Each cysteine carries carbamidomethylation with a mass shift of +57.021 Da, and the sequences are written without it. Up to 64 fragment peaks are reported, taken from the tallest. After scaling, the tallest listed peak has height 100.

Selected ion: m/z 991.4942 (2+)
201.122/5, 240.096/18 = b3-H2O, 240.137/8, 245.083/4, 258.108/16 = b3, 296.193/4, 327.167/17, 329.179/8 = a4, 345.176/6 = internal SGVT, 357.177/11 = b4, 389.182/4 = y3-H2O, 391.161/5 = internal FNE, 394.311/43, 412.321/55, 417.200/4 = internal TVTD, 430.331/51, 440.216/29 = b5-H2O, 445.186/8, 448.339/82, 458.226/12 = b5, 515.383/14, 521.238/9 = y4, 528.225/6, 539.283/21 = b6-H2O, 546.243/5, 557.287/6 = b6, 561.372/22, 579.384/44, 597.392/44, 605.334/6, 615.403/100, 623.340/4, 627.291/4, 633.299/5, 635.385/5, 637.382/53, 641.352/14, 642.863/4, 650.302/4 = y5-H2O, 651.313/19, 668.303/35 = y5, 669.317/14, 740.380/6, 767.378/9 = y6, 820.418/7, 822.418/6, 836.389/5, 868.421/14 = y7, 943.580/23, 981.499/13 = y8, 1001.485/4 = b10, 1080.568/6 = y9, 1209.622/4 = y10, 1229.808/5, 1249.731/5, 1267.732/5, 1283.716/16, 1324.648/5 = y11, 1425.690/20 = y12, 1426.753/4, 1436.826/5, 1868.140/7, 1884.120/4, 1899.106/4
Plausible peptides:
1. [Acetyl]-ASGVTVTDEVITVFNEMK [99%]
Mods: acetylation on the N-terminus
Elemental formula: C86H140N20O31S
Observed mass: 1980.974 Da

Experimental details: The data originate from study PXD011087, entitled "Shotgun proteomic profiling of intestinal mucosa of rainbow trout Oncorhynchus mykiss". The sample analysed here came from Oncorhynchus mykiss. The sample: material: posterior intestinal mucosa; treatment: Yersinia ruckeri biotype 2 (A7959-11) bath exposure; time: 3 days post exposure; extract: FASP tryptic digest. The enzyme used for digestion was trypsin. The mass spectrometer was TripleTOF 5600.